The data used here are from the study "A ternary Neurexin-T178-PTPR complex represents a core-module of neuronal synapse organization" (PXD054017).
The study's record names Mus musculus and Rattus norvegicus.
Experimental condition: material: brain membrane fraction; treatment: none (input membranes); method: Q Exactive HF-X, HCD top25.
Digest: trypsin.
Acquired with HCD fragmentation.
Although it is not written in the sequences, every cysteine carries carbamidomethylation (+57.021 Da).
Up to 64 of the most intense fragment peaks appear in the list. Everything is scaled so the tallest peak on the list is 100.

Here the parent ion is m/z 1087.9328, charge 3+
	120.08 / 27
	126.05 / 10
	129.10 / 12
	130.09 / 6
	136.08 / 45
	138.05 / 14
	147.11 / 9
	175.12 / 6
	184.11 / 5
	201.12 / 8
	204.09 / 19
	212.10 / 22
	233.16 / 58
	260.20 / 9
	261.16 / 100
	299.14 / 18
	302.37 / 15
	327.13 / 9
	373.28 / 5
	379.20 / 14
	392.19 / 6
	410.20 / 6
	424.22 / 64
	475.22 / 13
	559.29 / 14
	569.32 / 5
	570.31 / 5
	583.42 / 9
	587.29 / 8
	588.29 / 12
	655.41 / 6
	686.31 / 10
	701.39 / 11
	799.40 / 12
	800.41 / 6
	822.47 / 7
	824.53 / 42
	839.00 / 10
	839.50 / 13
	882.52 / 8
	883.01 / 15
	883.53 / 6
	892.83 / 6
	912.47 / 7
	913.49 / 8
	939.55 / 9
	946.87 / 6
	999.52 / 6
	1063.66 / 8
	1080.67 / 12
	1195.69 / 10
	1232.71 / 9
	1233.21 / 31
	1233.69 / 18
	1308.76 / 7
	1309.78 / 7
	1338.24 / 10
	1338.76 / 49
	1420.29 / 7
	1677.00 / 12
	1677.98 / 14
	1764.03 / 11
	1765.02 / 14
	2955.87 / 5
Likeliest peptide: FIYYPNPTFELLSPTGILDQKPGSPIILK (almost certain)
PTMs: none; Calculated monoisotopic mass: 3260.7737 Da; Precursor error: +0.9 ppm; Precursor neutral mass: 3260.777 Da; Residues the ladder does not order: F1-I2, P5-N6, P7-L12, P14-L18, Q20-K21, P22-S24, P25-I26
Ions assigned: Imm-F 120.08, y1-H2O 129.10, y1-NH3 130.09, Imm-Y 136.08, y1 147.11, int PN-CO 184.11, int LS 201.12, int PN 212.10, a2 233.16, y2 260.20, b2 261.16, int YY-CO 299.14, int YY 327.13, y3 373.28, int PNPT 410.20, b3 424.22, int PTFE 475.22, a4 559.29, y5 583.42, b4 587.29, int PTFEL 588.29, int PNPTFE 686.31, int PTFELL 701.39, y8 824.53, y16++ 839.00, y16++ isotope 839.50, y17++ 882.52, y17++ isotope 883.01, y10-NH3 1063.66, y10 1080.67, y11 1195.69, y23++ 1232.71, y25++ 1338.24, y16 1677.00, y16 isotope 1677.98, y17 1764.03, y17 isotope 1765.02